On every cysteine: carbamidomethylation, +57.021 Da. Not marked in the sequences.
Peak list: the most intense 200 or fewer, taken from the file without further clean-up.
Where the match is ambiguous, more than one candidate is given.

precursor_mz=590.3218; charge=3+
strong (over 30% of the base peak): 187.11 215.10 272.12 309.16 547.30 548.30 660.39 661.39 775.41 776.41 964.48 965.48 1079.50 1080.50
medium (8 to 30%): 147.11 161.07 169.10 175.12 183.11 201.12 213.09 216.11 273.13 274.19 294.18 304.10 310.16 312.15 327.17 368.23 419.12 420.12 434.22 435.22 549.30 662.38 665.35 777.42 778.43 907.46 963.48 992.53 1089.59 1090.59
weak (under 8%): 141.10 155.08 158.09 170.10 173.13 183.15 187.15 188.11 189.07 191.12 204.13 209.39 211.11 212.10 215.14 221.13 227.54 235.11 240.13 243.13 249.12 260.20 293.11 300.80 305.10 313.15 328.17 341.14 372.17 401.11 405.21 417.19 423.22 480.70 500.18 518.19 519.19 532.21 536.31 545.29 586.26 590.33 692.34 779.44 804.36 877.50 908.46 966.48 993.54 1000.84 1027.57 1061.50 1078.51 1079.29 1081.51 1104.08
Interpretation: PAKAPNTPDVLEIEFK (very likely, 90%)
Precursor mass error: +1.6 ppm; Intensity explained: 10%; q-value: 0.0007; Order not shown by the fragments: P1-A2, K3-A4, P5-T7, V10-L11
Fragment matches: b(2) (169.10) | y(9) (1089.59) | y(5) (665.35) | y(1) (147.11) | y(2) (294.18) | y(8) (992.53) | b(4) (368.23) | y(9) iso1 (1090.59) | y(7) (877.50) | a(2) (141.10) | b(2) iso1 (170.10) | y(3) (423.22) | y(8) iso1 (993.54) | y(4) (536.31) | y(3)-H2O (405.21)

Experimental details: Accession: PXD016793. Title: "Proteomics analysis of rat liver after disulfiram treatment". Species of origin: Rattus norvegicus. Recorded for this sample: strain: Sprague-Dawley; material: liver; treatment: none (standard diet alone); dose: 0 mg/kg body weight; medium: standard diet; time: 12 weeks. Proteolysis was carried out with trypsin. Spectra from Q Exactive, fragmentation method HCD.